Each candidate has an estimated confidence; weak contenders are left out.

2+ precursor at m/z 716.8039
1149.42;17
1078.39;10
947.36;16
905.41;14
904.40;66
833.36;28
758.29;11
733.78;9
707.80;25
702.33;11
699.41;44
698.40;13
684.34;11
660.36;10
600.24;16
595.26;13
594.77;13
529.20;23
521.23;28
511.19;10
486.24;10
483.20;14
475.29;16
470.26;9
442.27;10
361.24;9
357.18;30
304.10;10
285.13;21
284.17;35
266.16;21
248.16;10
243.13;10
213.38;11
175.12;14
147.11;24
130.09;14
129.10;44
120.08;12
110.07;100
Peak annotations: 110.07 imm. H; 120.08 imm. F; 129.10 y1-H2O+; 130.09 y1-NH3+; 147.11 y1+; 266.16 y2-H2O+; 284.17 y2+; 285.13 internal FH; 486.24 y4+; 511.19 b4-H2O+; 521.23 y9++; 529.20 b4+; 594.77 y10++; 595.26 y10++ iso1; 600.24 b5+; 702.33 y6+; 707.80 prec-H2O++; 833.36 y7+; 904.40 y8+; 947.36 b8+; 1078.39 b9+; 1149.42 b10+
Proposed peptide: EDFHAMTDMAHK
Estimated confidence: confident
Formula: C60H89N17O20S2
Error: +1.5 ppm
Intensity explained: 68%
Precursor neutral mass: 1431.593 Da

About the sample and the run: The biological source of the sample is Maribacter sp. MAR_2009_72. Sample details: strain: MAR_2009_72 (DSM 29384); material: cells; medium: HaHa_100V with 0.3 g/L casamino acids; treatment: galactose; dose: 2 g/L; time: harvest at OD600 0.25. Proteolysis: trypsin. The instrument in this experiment was Q Exactive HF; ions were fragmented by HCD.